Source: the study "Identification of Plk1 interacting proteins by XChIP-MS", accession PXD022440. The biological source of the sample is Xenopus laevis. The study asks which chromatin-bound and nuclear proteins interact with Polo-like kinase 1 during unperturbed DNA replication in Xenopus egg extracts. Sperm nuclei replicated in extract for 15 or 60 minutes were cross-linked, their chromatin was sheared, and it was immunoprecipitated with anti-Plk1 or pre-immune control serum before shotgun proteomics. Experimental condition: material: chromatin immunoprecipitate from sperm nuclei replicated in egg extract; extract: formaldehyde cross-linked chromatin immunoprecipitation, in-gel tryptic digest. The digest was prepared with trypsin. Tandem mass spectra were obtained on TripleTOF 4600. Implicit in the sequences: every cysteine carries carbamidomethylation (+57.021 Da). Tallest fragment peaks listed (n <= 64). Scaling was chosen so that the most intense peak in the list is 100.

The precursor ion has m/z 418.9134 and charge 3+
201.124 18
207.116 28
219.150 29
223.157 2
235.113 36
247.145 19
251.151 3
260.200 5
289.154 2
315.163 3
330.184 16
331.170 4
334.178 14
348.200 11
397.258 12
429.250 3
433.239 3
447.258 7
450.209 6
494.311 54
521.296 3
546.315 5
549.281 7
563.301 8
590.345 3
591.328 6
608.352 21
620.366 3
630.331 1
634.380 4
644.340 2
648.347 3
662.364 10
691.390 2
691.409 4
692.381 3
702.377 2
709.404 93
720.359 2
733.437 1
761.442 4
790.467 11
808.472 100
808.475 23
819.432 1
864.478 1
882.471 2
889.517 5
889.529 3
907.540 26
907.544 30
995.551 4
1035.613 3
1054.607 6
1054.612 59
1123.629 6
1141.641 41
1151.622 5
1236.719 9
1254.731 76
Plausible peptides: {"LSFVVTNPHIK": "confident"}
PTMs: none
Formula: C59H95N15O15
Monoisotopic mass: 1253.7132 Da
Mass error: +4.1 ppm
Bonds covered: 9 of 10
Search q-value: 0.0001
Measured neutral mass: 1253.718 Da
Order not fixed by the main ion series: I10-K11
Matched peaks: 201.124 = b2 | 219.150 = FV-CO internal | 223.157 = HI-CO internal | 247.145 = FV internal | 251.151 = HI internal | 260.200 = y2 | 330.184 = b3-H2O | 334.178 = SFV internal | 397.258 = y3 | 429.250 = b4-H2O | 447.258 = b4 | 450.209 = TNPH internal | 494.311 = y4 | 591.328 = y5-NH3 | 608.352 = y5 | 691.390 = y6-H2O | 692.381 = y6-NH3 | 709.404 = y6 | 790.467 = y7-H2O | 808.472 = y7 | 889.529 = y8-H2O | 907.540 = y8 | 1054.607 = y9 | 1123.629 = y10-H2O | 1141.641 = y10 | 1254.731 = p